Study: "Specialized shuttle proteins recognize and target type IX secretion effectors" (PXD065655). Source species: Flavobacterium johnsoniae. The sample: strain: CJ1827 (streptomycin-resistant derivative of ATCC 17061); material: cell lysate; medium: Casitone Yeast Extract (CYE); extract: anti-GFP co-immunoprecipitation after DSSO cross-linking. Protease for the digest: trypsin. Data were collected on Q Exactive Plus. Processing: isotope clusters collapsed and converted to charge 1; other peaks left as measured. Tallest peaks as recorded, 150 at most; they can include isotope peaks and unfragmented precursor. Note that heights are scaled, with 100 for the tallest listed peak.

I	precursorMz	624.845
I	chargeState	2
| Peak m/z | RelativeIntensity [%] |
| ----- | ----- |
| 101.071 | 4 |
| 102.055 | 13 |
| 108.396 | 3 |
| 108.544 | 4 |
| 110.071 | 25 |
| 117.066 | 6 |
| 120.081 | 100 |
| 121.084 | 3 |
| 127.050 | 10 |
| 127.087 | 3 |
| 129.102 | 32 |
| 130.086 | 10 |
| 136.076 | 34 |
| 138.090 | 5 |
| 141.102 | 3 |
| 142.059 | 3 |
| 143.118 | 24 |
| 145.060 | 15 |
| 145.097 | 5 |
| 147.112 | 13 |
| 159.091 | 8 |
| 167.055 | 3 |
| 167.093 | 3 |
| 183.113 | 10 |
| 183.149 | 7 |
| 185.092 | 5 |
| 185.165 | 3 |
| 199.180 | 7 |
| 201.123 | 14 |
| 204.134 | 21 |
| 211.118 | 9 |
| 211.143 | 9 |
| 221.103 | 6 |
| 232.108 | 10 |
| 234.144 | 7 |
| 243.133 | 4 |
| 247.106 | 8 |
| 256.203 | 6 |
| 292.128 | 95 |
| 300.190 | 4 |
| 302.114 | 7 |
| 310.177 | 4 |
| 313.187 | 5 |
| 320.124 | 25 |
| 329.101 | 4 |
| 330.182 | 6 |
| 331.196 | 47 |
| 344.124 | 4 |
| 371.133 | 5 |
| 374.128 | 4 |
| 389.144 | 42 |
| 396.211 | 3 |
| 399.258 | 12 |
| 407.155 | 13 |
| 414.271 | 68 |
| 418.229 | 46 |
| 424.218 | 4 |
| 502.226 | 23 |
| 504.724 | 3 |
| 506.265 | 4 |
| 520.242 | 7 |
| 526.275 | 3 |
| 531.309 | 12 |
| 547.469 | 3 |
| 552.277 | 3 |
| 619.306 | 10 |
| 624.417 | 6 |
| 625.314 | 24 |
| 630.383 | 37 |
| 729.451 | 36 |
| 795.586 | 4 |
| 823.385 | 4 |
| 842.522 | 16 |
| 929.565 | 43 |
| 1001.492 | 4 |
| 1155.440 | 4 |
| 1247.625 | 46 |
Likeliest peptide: D(cam)FSLVVISPSK 45%; alternatively (cam)-DFSLVVISPSK 25%; alternatively something else 30%
The peaks do not settle the modification site.
Assigned peaks (first sequence): Imm-F (120.081), a2 (292.128), y3 (331.196), y4 (418.229), y9 (929.565), b3-18 (389.144), y6 (630.383), y7 (729.451), y1-18 (129.102), b2 (320.124), b4-18 (502.226), y8 (842.522), a1 (145.060), internal SL (201.123), y1 (147.112), b3 (407.155), internal SLVV (399.258), y5 (531.309), b5 (619.306), internal SL-18 (183.113), y1-17 (130.086), b2-18 (302.114), y2 (234.144), b4 (520.242), internal SP (185.092), y3-18 (313.187), internal SLV (300.190), Imm-F iso1 (121.084)